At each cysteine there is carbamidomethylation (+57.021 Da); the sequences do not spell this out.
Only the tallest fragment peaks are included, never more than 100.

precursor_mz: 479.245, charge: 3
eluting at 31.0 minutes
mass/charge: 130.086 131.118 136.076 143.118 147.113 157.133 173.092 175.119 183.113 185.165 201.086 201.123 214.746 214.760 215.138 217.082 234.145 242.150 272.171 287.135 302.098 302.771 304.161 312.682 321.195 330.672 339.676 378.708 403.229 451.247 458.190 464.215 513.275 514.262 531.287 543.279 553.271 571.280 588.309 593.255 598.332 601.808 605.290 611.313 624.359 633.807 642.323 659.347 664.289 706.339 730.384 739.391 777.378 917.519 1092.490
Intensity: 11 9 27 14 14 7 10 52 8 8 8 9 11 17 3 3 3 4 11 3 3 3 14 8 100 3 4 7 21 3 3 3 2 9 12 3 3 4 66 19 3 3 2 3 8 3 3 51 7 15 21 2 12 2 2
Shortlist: {"YKGDQ(+0.98)LAAGQVER": "99%"}
Theoretical neutral mass: 1434.7103 Da
Intensity explained: 66%
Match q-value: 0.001
Order not fixed by the main ion series: Y1-D4
Peak annotations: imm. Y at 136.08; y1 at 175.12; y2-NH3 at 287.14; GDQ(+0.98) internal at 302.10; y2 at 304.16; a3 at 321.20; y3 at 403.23; b4 at 464.22; y4-H2O at 513.28; y4-NH3 at 514.26; y4 at 531.29; y5-NH3 at 571.28; y5 at 588.31; b5 at 593.26; y6-NH3 at 642.32; y6 at 659.35; b6 at 706.34; y7 at 730.38; b7 at 777.38

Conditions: Proteins were digested with trypsin. What were the spectra measured on? Q Exactive.